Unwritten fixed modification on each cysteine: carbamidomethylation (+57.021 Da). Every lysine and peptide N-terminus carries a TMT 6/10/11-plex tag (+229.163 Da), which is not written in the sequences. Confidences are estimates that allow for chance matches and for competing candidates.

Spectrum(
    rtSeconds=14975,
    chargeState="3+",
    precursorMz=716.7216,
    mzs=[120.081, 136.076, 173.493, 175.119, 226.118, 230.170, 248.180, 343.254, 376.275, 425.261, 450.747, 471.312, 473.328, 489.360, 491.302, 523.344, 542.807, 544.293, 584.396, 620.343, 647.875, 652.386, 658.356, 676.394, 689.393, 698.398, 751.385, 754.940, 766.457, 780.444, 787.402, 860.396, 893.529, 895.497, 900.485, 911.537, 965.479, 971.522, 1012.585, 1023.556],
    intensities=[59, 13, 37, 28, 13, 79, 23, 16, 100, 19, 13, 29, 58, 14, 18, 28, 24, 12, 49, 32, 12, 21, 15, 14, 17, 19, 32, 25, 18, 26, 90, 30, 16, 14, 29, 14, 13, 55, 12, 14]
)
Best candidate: ELADEIALVDVMEDK 0.98
Modified residues: only the fixed ones
Theoretical neutral mass: 2147.1437 Da
Cleavages seen: 9 of 14
Order not shown by the fragments: E1-D4, L8-V9, D10-V11
Annotation: 376.275 is y_1 | 491.302 is y_2 | 620.343 is y_3 | 751.385 is y_4 | 965.479 is y_6 | 658.356 is b_4 | 787.402 is b_5 | 900.485 is b_6 | 971.522 is b_7 | 230.170 is cleaved tag
Likely co-fragmented peptide: LQLPTETLQELLDLHR [z=3] - 175.119 is y_1 | 425.261 is y_3 | 471.312 is b_2 | 584.396 is b_3 | 766.457 is y_6 | 895.497 is y_7 | 911.537 is b_6 | 1012.585 is b_7 | 1023.556 is y_8

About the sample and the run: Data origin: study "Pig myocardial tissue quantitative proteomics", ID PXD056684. Organism: Sus scrofa domesticus. The study asks how low cumulative doses of doxorubicin affect the myocardium of pigs with pre-existing left ventricular pressure overload from aortic banding. Sixteen pigs were split into control, doxorubicin, banding and banding plus doxorubicin groups, and the heart tissue was analysed by TMT10plex quantitative proteomics, with groups mixed within each multiplex run. Myocardial proteins were digested with trypsin on 30K filters and labelled with TMT10plex. Peptides were separated on a 50 cm C18 nano-column with a 300 min gradient and analysed on an Orbitrap Fusion by DDA with HCD fragmentation. Digestion: trypsin. Fragmentation: HCD; instrument: Orbitrap Fusion.